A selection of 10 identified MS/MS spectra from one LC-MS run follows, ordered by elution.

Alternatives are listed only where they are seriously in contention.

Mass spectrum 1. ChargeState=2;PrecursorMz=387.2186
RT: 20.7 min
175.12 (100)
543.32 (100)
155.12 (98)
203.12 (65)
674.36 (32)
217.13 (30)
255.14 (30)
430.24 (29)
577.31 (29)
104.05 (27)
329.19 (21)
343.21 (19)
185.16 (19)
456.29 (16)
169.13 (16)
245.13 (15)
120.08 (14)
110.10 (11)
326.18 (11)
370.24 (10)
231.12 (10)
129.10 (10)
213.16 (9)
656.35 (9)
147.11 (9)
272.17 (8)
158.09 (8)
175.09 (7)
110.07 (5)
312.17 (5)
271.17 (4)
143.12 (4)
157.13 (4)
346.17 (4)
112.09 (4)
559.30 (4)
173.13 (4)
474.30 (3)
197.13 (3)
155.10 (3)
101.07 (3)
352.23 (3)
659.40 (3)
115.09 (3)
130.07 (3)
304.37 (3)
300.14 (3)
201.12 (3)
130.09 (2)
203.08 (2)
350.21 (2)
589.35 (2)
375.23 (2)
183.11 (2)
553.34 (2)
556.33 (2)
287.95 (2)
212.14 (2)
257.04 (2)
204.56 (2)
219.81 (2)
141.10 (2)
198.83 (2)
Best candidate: VMSIAPR (0.99)
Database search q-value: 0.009 | Precursor neutral mass: 772.423 Da
Peaks accounted for: 104.05: imm M | 112.09: imm R-NH3 | 158.09: y1-NH3 | 173.13: internal SI-CO | 175.12: y1 | 183.11: internal SI-H2O | 201.12: internal SI | 203.12: a2 | 231.12: b2 | 255.14: y2-NH3 | 272.17: y2 | 300.14: b3-H2O | 326.18: y3-NH3 | 343.21: y3 | 456.29: y4 | 543.32: y5 | 656.35: y6-H2O | 674.36: y6

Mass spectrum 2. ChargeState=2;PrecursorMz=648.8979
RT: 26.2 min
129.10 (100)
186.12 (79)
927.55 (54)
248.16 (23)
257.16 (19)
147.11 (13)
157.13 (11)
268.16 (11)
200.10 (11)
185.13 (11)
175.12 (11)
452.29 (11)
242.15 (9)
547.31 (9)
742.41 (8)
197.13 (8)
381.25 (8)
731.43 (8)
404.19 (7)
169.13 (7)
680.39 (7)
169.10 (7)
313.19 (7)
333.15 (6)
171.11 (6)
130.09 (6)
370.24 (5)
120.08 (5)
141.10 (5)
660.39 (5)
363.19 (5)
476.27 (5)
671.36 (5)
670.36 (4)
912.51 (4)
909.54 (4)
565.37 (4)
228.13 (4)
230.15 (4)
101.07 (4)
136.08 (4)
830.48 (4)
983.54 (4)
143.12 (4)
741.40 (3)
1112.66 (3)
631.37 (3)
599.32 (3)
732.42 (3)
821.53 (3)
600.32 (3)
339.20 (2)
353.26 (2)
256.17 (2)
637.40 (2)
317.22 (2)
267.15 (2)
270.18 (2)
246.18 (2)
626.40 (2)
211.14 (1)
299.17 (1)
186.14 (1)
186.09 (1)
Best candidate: IAGKPVAIALDTK (0.99)
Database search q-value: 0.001 | Precursor neutral mass: 1295.781 Da
Peaks accounted for: 129.10: y1-H2O | 130.09: y1-NH3 | 147.11: y1 | 157.13: a2 | 185.13: b2 | 230.15: y2-H2O | 242.15: b3 | 248.16: y2 | 256.17: internal AIA | 257.16: internal AGK | 268.16: internal PVA | 363.19: y3 | 370.24: b4 | 381.25: internal PVAI | 452.29: internal PVAIA | 476.27: y4 | 547.31: y5 | 565.37: internal PVAIAL | 637.40: b7 | 660.39: y6 | 731.43: y7 | 909.54: y9-H2O | 927.55: y9 | 1112.66: y11

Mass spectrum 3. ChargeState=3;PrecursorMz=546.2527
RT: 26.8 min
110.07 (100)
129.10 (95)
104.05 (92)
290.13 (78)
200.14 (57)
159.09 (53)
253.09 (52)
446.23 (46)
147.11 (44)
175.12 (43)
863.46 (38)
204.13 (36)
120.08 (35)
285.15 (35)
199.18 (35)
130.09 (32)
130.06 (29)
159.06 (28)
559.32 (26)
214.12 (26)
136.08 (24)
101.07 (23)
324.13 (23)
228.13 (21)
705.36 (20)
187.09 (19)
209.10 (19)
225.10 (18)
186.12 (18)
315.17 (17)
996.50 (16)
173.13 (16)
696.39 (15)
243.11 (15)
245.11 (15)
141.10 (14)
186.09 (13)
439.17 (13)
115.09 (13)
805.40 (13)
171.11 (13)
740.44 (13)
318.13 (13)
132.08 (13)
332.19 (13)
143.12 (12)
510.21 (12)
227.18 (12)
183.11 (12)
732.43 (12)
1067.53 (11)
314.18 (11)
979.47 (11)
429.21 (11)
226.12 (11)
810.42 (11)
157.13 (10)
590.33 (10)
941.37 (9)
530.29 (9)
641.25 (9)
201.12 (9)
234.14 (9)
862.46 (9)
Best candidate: MWDHAWNHINQGK (0.99)
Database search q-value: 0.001 | Precursor neutral mass: 1635.736 Da
Peaks accounted for: 101.07: imm Q | 104.05: imm M | 110.07: imm H | 129.10: y1-H2O | 130.09: y1-NH3 | 147.11: y1 | 159.09: imm W | 186.09: internal QG | 186.12: y2-H2O | 200.14: internal IN-CO | 204.13: y2 | 209.10: internal HA | 225.10: internal DH-CO | 228.13: internal IN | 243.11: internal NQ | 253.09: internal DH | 290.13: a2 | 314.18: y3-H2O | 315.17: y3-NH3 | 318.13: b2 | 324.13: internal DHA | 332.19: y3 | 429.21: y4-NH3 | 439.17: internal WDH | 446.23: y4 | 510.21: internal WDHA | 559.32: y5 | 641.25: b5 | 810.42: y7 | 941.37: b7 | 979.47: y8-NH3 | 996.50: y8 | 1067.53: y9

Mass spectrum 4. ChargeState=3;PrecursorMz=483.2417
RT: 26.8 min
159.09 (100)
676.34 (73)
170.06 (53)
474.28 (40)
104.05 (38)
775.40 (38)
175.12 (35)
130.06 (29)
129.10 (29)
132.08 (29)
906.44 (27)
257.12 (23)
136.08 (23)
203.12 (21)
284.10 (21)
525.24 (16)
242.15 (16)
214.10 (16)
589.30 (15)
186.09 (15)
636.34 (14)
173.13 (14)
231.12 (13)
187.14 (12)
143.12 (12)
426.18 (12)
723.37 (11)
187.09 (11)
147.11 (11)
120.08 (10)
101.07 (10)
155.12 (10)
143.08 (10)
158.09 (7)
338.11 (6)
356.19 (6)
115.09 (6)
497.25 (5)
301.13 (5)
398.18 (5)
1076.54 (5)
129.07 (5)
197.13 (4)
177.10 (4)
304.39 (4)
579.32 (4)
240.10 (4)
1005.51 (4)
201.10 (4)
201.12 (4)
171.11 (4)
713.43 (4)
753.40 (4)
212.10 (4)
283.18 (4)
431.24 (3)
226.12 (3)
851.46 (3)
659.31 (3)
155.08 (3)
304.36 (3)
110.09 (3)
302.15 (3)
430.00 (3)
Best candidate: WNAAVMVSDGNKR (0.99)
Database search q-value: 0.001 | Precursor neutral mass: 1446.703 Da
Peaks accounted for: 104.05: imm M | 115.09: internal AA-CO | 143.08: internal AA | 143.12: internal AV-CO | 158.09: y1-NH3 | 159.09: imm W | 171.11: internal AV | 175.12: y1 | 186.09: internal NA | 203.12: internal VM-CO | 231.12: internal VM | 242.15: internal AAV | 257.12: internal NAA | 284.10: b2-NH3 | 301.13: b2 | 302.15: internal AVM | 356.19: internal NAAV | 426.18: b4-NH3 | 474.28: y4 | 525.24: b5-NH3 | 589.30: y5 | 659.31: y6-NH3 | 676.34: y6 | 775.40: y7 | 906.44: y8 | 1005.51: y9 | 1076.54: y10

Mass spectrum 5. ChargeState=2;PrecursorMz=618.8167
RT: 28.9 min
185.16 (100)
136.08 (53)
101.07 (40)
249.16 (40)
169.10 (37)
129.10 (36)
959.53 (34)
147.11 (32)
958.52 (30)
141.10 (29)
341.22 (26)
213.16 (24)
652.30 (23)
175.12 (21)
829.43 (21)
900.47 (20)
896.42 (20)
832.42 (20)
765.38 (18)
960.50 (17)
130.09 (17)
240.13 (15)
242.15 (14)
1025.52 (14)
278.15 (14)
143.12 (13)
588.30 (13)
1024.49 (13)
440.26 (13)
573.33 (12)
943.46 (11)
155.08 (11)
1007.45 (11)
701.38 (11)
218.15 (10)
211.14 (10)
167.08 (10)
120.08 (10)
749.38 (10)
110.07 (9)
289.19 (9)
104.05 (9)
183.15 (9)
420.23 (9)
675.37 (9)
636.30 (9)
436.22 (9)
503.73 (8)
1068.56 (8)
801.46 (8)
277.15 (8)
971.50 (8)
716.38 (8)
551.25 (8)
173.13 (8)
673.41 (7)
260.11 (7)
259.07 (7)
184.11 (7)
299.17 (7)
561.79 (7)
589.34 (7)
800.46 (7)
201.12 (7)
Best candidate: VIQMLTDM[+15.9949]AAK (0.98)
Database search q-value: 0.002 | Precursor neutral mass: 1235.619 Da
Peaks accounted for: 101.07: imm Q | 104.05: imm M | 129.10: y1-H2O | 130.09: y1-NH3 | 147.11: y1 | 185.16: a2 | 201.12: y2-NH3 | 213.16: b2 | 218.15: y2 | 289.19: y3 | 341.22: b3 | 436.22: y4 | 503.73: y9-H2O²⁺ | 551.25: y5 | 588.30: y6-CH4SO | 652.30: y6 | 701.38: y7-CH4SO | 765.38: y7 | 832.42: y8-CH4SO | 896.42: y8 | 1007.45: y9-NH3 | 1024.49: y9

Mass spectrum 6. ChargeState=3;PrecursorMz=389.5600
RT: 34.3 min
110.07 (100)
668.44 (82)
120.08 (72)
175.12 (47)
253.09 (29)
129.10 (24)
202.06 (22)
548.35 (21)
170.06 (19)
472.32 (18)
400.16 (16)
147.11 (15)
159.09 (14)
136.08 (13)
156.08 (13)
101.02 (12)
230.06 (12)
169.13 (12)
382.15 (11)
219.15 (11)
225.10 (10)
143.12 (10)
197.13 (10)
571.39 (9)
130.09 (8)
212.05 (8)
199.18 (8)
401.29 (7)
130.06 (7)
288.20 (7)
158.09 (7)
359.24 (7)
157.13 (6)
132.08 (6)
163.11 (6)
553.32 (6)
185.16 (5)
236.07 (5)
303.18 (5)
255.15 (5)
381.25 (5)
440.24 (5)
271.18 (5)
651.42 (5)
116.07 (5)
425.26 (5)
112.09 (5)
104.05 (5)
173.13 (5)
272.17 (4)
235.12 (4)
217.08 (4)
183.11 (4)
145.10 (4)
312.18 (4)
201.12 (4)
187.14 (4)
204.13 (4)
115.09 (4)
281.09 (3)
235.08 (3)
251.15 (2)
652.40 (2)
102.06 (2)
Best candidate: VFDHPVLALR (0.99)
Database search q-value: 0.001 | Precursor neutral mass: 1165.658 Da
Peaks accounted for: 110.07: imm H | 112.09: imm R-NH3 | 120.08: imm F | 158.09: y1-NH3 | 169.13: internal PV-CO | 175.12: y1 | 197.13: internal PV | 219.15: a2 | 225.10: internal DH-CO | 235.12: internal HP | 253.09: internal DH | 271.18: y2-NH3 | 288.20: y2 | 359.24: y3 | 381.25: internal PVLA | 400.16: internal FDH | 440.24: b8²⁺ | 472.32: y4 | 571.39: y5 | 651.42: y6-NH3 | 668.44: y6

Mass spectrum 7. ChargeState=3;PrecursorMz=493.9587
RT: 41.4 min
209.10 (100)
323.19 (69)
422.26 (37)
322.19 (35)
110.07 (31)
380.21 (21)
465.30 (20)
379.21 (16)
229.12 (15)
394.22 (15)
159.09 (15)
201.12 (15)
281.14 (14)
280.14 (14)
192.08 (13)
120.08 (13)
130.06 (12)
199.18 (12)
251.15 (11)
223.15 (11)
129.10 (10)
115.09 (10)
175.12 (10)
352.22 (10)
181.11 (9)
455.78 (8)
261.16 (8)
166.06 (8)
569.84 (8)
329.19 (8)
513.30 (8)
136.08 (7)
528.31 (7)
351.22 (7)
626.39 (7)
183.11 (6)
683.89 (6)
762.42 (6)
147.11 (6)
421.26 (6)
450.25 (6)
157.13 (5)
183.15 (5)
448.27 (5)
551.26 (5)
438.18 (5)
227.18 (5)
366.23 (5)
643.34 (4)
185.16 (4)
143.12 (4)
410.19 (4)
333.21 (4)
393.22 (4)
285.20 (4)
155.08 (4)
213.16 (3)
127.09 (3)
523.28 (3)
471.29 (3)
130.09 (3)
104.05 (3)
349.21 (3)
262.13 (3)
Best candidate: IDILDQAILRPGR (0.90)
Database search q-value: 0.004 | Precursor neutral mass: 1478.854 Da
Peaks accounted for: 175.12: y1 | 201.12: a2 | 229.12: b2 | 329.19: y3 | 455.78: y8²⁺ | 513.30: y9²⁺ | 569.84: y10²⁺ | 683.89: y12²⁺

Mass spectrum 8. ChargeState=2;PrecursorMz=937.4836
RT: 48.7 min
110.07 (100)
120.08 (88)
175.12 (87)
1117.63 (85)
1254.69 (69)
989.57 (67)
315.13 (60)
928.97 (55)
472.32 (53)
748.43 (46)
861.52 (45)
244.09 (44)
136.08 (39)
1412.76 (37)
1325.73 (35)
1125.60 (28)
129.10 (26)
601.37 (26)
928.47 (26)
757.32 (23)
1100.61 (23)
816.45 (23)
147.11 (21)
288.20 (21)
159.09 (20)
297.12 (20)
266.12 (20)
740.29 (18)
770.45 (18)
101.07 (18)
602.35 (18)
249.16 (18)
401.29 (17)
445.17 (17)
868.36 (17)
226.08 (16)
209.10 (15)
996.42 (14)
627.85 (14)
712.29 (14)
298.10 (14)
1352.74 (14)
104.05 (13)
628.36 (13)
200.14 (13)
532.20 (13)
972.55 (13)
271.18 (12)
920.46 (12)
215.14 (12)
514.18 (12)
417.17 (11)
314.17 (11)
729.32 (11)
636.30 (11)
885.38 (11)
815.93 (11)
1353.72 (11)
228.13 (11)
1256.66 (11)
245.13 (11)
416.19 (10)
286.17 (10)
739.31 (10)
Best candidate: QDAFSAHQQLFEALLR (0.99)
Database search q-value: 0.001 | Precursor neutral mass: 1872.953 Da
Peaks accounted for: 101.07: a1 | 110.07: imm H | 120.08: imm F | 175.12: y1 | 209.10: internal AH | 226.08: b2-H2O | 244.09: b2 | 266.12: internal HQ | 271.18: y2-NH3 | 288.20: y2 | 297.12: b3-H2O | 298.10: b3-NH3 | 314.17: internal EAL | 315.13: b3 | 401.29: y3 | 445.17: b4-NH3 | 472.32: y4 | 532.20: b5-NH3 | 601.37: y5 | 627.85: y10²⁺ | 729.32: a7 | 739.31: b7-H2O | 740.29: b7-NH3 | 748.43: y6 | 757.32: b7 | 815.93: y14²⁺ | 861.52: y7 | 868.36: b8-NH3 | 885.38: b8 | 928.47: precursor-H2O²⁺ | 928.97: precursor-NH3²⁺ | 972.55: y8-NH3 | 989.57: y8 | 996.42: b9-NH3 | 1100.61: y9-NH3 | 1117.63: y9 | 1254.69: y10 | 1325.73: y11 | 1412.76: y12

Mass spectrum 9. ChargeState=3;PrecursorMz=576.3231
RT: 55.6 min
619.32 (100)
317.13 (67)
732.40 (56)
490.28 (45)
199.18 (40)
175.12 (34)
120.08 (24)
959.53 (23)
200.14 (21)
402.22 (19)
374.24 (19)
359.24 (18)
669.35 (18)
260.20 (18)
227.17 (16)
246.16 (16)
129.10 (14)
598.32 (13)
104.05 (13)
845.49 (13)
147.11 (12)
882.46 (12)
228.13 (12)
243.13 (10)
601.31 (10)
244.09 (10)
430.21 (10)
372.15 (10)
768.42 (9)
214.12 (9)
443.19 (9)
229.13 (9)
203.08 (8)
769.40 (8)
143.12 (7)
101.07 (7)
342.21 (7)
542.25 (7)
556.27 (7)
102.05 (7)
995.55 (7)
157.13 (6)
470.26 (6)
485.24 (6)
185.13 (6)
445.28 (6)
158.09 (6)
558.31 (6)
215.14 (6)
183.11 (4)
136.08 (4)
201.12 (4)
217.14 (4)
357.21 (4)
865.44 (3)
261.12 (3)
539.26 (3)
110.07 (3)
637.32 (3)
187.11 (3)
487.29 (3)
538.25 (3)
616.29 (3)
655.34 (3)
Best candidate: IIDQQAVNLLEMLAR (0.99)
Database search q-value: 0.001 | Precursor neutral mass: 1725.947 Da
Peaks accounted for: 101.07: imm Q | 102.05: imm E | 104.05: imm M | 157.13: internal LA-CO | 158.09: y1-NH3 | 175.12: y1 | 185.13: internal LA | 199.18: a2 | 200.14: internal NL-CO | 214.12: internal VN | 215.14: internal LE-CO | 227.17: b2 | 228.13: internal NL | 229.13: y2-NH3 | 243.13: internal LE | 244.09: internal DQ | 246.16: y2 | 359.24: y3 | 372.15: internal DQQ | 443.19: internal DQQA | 470.26: b4 | 490.28: y4 | 598.32: b5 | 601.31: y5-H2O | 619.32: y5 | 669.35: b6 | 732.40: y6 | 768.42: b7 | 845.49: y7 | 865.44: b8-NH3 | 882.46: b8 | 959.53: y8 | 995.55: b9

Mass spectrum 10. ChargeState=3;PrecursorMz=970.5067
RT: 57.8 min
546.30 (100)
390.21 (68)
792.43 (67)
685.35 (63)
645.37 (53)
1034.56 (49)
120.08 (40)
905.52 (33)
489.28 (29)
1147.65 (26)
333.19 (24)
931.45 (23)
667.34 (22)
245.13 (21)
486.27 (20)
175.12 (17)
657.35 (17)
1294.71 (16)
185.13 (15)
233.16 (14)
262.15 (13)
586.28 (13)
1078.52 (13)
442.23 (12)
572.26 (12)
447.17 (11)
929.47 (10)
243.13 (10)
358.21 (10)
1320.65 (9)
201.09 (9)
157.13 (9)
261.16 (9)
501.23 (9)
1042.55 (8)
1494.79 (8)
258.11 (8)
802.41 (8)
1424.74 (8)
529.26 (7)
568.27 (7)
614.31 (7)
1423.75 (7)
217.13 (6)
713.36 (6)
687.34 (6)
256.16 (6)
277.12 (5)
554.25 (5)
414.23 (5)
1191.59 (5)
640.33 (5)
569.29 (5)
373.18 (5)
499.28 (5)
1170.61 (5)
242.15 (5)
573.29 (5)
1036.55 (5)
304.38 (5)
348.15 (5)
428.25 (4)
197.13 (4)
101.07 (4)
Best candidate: ALAGESGVPFIQSSAAEFIELFVGVGASR (0.99)
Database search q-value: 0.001 | Precursor neutral mass: 2908.498 Da
Peaks accounted for: 101.07: imm Q | 120.08: imm F | 157.13: a2 | 175.12: y1 | 185.13: b2 | 197.13: internal VP | 201.09: internal AE | 217.13: internal PF-CO | 233.16: internal FI-CO | 242.15: internal IQ | 243.13: internal IE | 245.13: internal PF | 256.16: b3 | 258.11: internal AGE | 261.16: internal FI | 262.15: y2 | 277.12: internal EF | 333.19: y3 | 348.15: internal AEF | 358.21: internal PFI | 373.18: y4-NH3 | 390.21: y4 | 414.23: a5 | 442.23: b5 | 486.27: internal PFIQ | 489.28: y5 | 529.26: b6 | 546.30: y6 | 568.27: b7-H2O | 586.28: b7 | 645.37: y7 | 657.35: a8 | 667.34: b8-H2O | 685.35: b8 | 792.43: y8 | 905.52: y9 | 929.47: b10 | 1034.56: y10 | 1042.55: b11 | 1147.65: y11 | 1170.61: b12 | 1294.71: y12 | 1423.75: y13 | 1494.79: y14

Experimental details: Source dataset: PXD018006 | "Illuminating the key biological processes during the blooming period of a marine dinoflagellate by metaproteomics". The origin of the sample is Prorocentrum donghaiense. Sample conditions: material: cells (field phytoplankton); setting: coastal sea, dinoflagellate bloom area; extract: tryptic peptides, high-pH reversed-phase fraction. The sample was digested using trypsin. Instrument = Q Exactive HF; fragmentation = HCD.